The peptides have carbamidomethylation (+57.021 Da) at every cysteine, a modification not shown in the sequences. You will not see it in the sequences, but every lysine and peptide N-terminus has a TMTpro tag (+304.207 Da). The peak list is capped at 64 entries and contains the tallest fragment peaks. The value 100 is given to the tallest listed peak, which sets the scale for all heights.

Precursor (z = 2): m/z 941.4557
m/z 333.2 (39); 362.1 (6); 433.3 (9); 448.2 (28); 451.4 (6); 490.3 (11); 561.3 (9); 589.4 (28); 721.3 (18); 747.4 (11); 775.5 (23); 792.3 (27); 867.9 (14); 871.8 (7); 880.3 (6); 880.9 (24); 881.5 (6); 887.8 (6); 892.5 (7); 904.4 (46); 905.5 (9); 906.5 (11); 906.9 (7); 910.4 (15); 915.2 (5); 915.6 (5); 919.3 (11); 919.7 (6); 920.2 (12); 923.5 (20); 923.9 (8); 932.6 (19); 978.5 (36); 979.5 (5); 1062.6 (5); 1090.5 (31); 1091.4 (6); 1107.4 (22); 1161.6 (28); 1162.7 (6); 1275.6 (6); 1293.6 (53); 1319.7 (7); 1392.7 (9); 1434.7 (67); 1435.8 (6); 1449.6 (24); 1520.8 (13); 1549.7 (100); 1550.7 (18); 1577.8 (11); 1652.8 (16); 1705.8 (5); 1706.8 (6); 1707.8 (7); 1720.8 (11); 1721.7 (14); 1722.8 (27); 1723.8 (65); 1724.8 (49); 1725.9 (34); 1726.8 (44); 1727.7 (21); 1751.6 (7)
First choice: GAGVWEWAGTDDGTR [0.99]
Molecular formula: C76[13C]7H121N21[15N]2O27
Monoisotopic mass: 1880.8978 Da
Precursor mass error: -0.5 ppm
Matched intensity: 60%
Bond coverage: 12 of 14
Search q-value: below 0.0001
Source protein: Probable phosphoketolase (KY5_7543c, A0A291QLH4)
Location: 599-613
Taxon: Streptomyces formicae
Measured neutral mass: 1880.897 Da
Order not fixed by the main ion series: G9-T10, G13-T14
Fragment assignments: 333.2 = y3+ | 362.1 = b1+ | 433.3 = b2+ | 448.2 = y4+ | 490.3 = b3+ | 561.3 = a4+ | 589.4 = b4+ | 721.3 = y7+ | 747.4 = a5+ | 775.5 = b5+ | 792.3 = y8+ | 904.4 = b6+ | 905.5 = b6+ 13C | 932.6 = precursor-H2O++ | 978.5 = y9+ | 979.5 = y9+ 13C | 1062.6 = a7+ | 1090.5 = b7+ | 1091.4 = b7+ 13C | 1107.4 = y10+ | 1161.6 = b8+ | 1162.7 = b8+ 13C | 1275.6 = y11-H2O+ | 1293.6 = y11+ | 1319.7 = b10+ | 1392.7 = y12+ | 1434.7 = b11+ | 1435.8 = b11+ 13C | 1449.6 = y13+ | 1520.8 = y14+ | 1549.7 = b12+ | 1550.7 = b12+ 13C | 1707.8 = b14+

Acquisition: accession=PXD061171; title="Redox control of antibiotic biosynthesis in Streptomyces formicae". The material is from Streptomyces formicae. Experimental condition: material: whole-cell biomass; medium: SFM agar; time: 5 days growth. Enzyme used for proteolysis: trypsin. Which instrument and fragmentation? Orbitrap Eclipse and CID. Expect fragment mass errors of up to 0.5 m/z.